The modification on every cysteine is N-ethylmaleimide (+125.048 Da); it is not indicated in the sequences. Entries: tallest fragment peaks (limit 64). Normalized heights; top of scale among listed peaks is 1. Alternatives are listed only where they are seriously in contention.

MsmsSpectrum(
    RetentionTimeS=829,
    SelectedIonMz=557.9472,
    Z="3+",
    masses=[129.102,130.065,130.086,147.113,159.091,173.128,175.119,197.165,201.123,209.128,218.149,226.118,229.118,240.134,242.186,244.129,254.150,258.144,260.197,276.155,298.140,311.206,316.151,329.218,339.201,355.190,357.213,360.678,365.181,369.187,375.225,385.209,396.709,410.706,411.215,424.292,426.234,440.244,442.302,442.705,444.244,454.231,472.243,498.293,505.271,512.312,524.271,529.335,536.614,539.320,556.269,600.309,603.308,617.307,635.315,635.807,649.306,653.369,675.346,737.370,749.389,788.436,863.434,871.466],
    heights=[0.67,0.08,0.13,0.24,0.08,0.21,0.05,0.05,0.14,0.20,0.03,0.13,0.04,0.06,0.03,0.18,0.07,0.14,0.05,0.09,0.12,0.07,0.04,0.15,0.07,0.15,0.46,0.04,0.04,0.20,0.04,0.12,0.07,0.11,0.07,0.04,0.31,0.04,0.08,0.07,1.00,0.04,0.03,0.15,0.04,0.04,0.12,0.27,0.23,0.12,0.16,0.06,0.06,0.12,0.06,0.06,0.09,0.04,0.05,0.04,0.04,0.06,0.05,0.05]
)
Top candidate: RKEGEHM(+15.99)INWVEK [very high]
Error: -0.1 ppm
Explained intensity: 37%
Backbone bonds with an ion: 8 of 12
Neutral mass: 1670.820 Da
Order not fixed by the main ion series: R1-E5
Fragment ions: 129.102 y1-H2O, 130.086 y1-NH3, 147.113 y1, 159.091 immonium W, 258.144 y2-H2O, 276.155 y2, 357.213 y3-H2O, 360.678 b6-NH3^2, 369.187 b6^2, 375.225 y3, 442.705 b7^2, 536.614 parent-CH4SO^3, 556.269 b9^2, 600.309 b5, 649.306 b10^2, 675.346 y5, 737.370 b6, 788.436 y6, 871.466 y7-CH4SO

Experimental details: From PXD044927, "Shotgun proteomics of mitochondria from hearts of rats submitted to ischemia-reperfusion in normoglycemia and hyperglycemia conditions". Derived from Rattus norvegicus. Sample details: material: cardiac mitochondria; treatment: ex vivo ischemia-reperfusion; medium: hyperglycemic Krebs-Henseleit buffer. Digested with trypsin. The data come from Q Exactive HF.